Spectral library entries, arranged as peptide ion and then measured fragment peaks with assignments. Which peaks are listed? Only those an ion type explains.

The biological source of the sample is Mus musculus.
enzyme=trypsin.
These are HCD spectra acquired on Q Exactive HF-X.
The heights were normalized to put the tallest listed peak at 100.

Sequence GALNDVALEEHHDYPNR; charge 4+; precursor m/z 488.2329
136.076	73	Imm-Y
158.092	32	y1-NH3
175.119	100	y1
329.146	18	NDV internal
343.161	30	LND internal
386.213	39	y3
549.281	98	y4
589.752	19	y9-H2O(2+)
598.756	24	y9(2+)
655.301	45	y10(2+)
664.303	39	y5
690.818	86	y11(2+)
801.351	49	y6
938.424	16	y7
1067.460	8	y8
1196.499	11	y9
ID confidence: 0.99

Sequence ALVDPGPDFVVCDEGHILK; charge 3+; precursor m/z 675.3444
147.113	15	y1
155.082	10	PG internal
157.134	100	a2
185.093	11	DP-CO internal
185.129	77	b2
213.087	17	DP internal
260.197	11	y2
270.109	14	DPG internal
360.156	13	PDF internal
367.162	31	DPGP internal
373.283	5	y3
399.224	7	b4
417.176	4	GPDF internal
459.222	8	PDFV internal
567.365	10	y5
613.296	19	PGPDFV internal
696.408	14	y6
736.368	10	y13(2+)
765.377	10	b8
811.431	10	y7
813.404	49	y15(2+)
912.438	11	b9
914.439	38	y8
1011.506	6	b10
1013.508	51	y9
1112.576	23	y10
1259.643	13	y11
1374.673	5	y12
1471.729	5	y13
1528.744	6	y14
ID confidence: 0.99

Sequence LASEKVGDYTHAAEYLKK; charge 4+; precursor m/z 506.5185
147.113	100	y1
157.134	88	a2
185.129	44	b2
275.208	34	y2
444.246	22	SEKV internal
480.271	28	y8(2+)
637.327	57	y17(3+)
698.349	76	y12(2+)
747.881	66	y13(2+)
811.932	24	y14(2+)
812.427	26	y14(2+) iso1
822.475	50	y7
959.533	19	y8
ID confidence: 0.99